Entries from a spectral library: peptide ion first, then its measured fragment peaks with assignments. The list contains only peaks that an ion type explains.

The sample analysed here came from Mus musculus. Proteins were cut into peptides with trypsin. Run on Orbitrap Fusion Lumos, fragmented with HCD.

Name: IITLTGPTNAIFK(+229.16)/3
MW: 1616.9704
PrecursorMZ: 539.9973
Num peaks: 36
120.08 92 imm(F)
155.08 17 int GP
186.09 14 int NA
187.14 74 int IT-28
197.13 16 int IT-18
199.18 228 a2
215.14 55 int IT
227.18 91 b2
230.17 99 cleaved tag
238.12 28 int TGP-18
254.15 13 int LTG-18
256.13 20 int TGP
262.18 12 y2^2+
272.16 13 int LTG
295.14 16 int PTN-18
298.18 27 int TLT-18
310.21 59 b3-18
313.15 37 int PTN
316.19 15 int TLT
328.22 52 b3
370.17 22 int GPTN
376.28 346 y1
384.19 43 int PTNA
411.26 25 y5^2+
423.30 16 b4-18
523.34 999 y2
542.35 13 b5
581.37 24 b6-18
599.38 15 b6
636.43 226 y3
707.46 71 y4
779.46 16 b8-18
821.51 42 y5
922.55 18 y6
982.56 16 b10
1019.61 14 y7
Chance of being right: 99%

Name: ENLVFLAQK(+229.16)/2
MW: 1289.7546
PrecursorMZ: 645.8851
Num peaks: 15
120.08 386 imm(F)
226.08 230 b2-18
230.17 547 cleaved tag
233.16 60 int FL-28
244.09 535 b2
261.16 55 int FL
339.17 149 b3-18
357.18 219 b3
376.28 999 y1
487.31 83 y2-17
504.33 321 y2
575.37 577 y3
688.45 336 y4
835.52 577 y5
934.59 139 y6
Chance of being right: 99%

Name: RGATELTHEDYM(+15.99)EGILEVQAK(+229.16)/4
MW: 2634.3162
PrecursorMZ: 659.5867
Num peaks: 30
230.17 248 cleaved tag
243.13 110 int EL
334.11 58 int M(+15.99)EG
376.28 612 y1
447.31 814 y2
498.25 64 b9^2+
515.26 83 b5
555.76 484 b10^2+
558.34 257 y3-17
575.37 632 y3
628.34 128 b6
637.29 418 b11^2+
674.44 263 y4
710.81 357 b12^2+
711.31 360 b12^2+ M+1
729.39 152 b7
775.33 168 b13^2+
775.83 190 b13^2+ M+1
794.84 71 b14-18^2+
795.34 95 b14-18^2+ M+1
803.48 131 y5
803.84 852 b14^2+
804.34 999 b14^2+ M+1
838.45 56 a8
860.39 119 b15^2+
860.89 190 b15^2+ M+1
866.45 161 b8
995.49 100 b9
1110.52 215 b10
1273.58 81 b11
Chance of being right: 99%

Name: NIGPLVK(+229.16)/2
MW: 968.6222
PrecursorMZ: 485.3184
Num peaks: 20
155.08 192 int GP
183.15 135 int PL-28
200.14 653 a2
211.11 126 b2-17
211.14 78 int PL
228.13 212 b2
230.17 155 cleaved tag
268.13 46 b3-17
268.17 148 int IGP
285.16 33 b3
310.21 10 int PLV
343.24 59 y4^2+
359.25 20 y1-17
363.24 34 y5-17^2+
367.23 12 int GPLV
376.28 951 y1
475.34 999 y2
588.43 449 y3
685.48 378 y4
742.50 654 y5
Chance of being right: 98%

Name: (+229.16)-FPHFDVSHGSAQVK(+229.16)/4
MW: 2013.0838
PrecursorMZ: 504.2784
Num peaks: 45
120.08 215 imm(F)
195.09 59 int HG
197.10 51 int SH-28
225.10 71 int SH
230.17 338 cleaved tag
235.12 39 int PH
263.10 39 int FD
282.12 52 int SHG
306.18 323 b3^2+
349.24 120 a1
376.28 999 y1
377.24 936 b1
379.71 77 b4^2+
399.54 178 b8^3+
418.55 152 b9^3+
437.23 659 b5^2+
447.56 141 b10^3+
474.29 378 b2
475.34 728 y2
478.28 47 y7^2+
486.76 180 b6^2+
497.22 42 int PHFD
521.27 333 b7-18^2+
530.28 329 b7^2+
583.36 82 a3
586.38 358 y3-17
589.80 56 b8-18^2+
598.81 53 b8^2+
603.40 265 y3
611.35 371 b3
627.32 109 b9^2+
657.41 52 y4-17
661.83 161 b10-18^2+
670.83 88 b10^2+
674.44 180 y4
697.35 61 b11-18^2+
744.45 44 y5-17
758.42 41 b4
761.47 134 y5
801.47 94 y6-17
818.49 228 y6
873.45 234 b5
972.51 109 b6
1041.54 87 b7-18
1059.55 126 b7
Chance of being right: 99%

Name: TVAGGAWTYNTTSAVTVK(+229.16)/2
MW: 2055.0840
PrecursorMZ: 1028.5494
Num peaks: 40
159.09 208 imm(W)
173.13 222 a2
186.09 130 int AGG
201.12 161 b2
216.10 61 int NT
230.17 262 cleaved tag
254.15 45 b3-18
257.12 111 int AGGA
270.12 57 int WT-18
288.13 62 int WT
311.17 86 b4-18
368.19 138 b5-18
376.28 793 y1
386.20 43 b5
429.25 43 a6
439.23 229 b6-18
457.24 51 b6
475.34 373 y2
576.39 999 y3
625.31 48 b7-18
643.32 44 b7
675.46 471 y4
726.36 44 b8-18
744.37 42 b8
746.50 330 y5
815.52 41 y6-18
833.53 491 y6
934.58 473 y7
1017.61 61 y8-18
1035.62 386 y8
1131.66 64 y9-18
1132.64 97 y9-17
1149.67 495 y9
1294.72 55 y10-18
1295.70 78 y10-17
1312.73 391 y10
1395.76 61 y11-18
1396.76 67 y11-17
1413.78 335 y11
1599.86 115 y12
Chance of being right: 99%